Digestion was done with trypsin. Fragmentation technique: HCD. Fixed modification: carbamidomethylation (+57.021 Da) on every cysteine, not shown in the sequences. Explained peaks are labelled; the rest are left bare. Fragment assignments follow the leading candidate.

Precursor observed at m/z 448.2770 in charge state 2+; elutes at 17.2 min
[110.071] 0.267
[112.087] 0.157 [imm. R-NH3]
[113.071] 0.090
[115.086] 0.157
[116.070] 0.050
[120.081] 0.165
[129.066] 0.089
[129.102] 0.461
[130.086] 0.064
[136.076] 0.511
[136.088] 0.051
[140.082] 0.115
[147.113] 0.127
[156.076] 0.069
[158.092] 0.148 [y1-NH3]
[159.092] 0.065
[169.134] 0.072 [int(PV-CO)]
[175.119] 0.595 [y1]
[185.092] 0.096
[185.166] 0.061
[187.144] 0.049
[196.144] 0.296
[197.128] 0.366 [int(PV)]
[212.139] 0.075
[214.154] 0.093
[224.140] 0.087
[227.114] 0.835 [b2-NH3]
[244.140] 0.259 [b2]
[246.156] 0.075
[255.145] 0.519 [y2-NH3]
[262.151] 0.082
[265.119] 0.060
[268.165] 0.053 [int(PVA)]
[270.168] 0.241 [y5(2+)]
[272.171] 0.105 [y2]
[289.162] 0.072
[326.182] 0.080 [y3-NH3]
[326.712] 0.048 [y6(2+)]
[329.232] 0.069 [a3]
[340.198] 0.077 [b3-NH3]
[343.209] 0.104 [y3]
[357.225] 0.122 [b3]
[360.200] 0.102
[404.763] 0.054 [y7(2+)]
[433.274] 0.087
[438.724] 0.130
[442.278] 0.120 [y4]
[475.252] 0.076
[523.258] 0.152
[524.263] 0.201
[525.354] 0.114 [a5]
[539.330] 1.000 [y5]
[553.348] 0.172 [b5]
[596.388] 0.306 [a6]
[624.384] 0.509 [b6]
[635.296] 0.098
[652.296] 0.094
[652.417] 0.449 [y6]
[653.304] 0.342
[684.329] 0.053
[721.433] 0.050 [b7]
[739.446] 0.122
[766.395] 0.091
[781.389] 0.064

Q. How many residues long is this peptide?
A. 8 amino acid residues.

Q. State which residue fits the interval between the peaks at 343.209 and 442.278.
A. Subtraction gives 99.069, which matches the residue mass of valine (V) (99.068).

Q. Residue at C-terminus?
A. Arginine, R.

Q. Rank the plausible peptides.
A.
#1 SRLPVAPR (99%)

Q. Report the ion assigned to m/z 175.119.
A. The m/z 175.119 peak is y1, meaning the last residue (R), charge 1+.

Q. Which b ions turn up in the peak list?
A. b2, b3, b5, b6 and b7.

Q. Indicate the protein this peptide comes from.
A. Complement C1r subcomponent-like protein (C1RL, Q9NZP8), residues 392 to 399.

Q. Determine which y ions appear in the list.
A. y1, y2, y3, y4, y5, y6 and y7.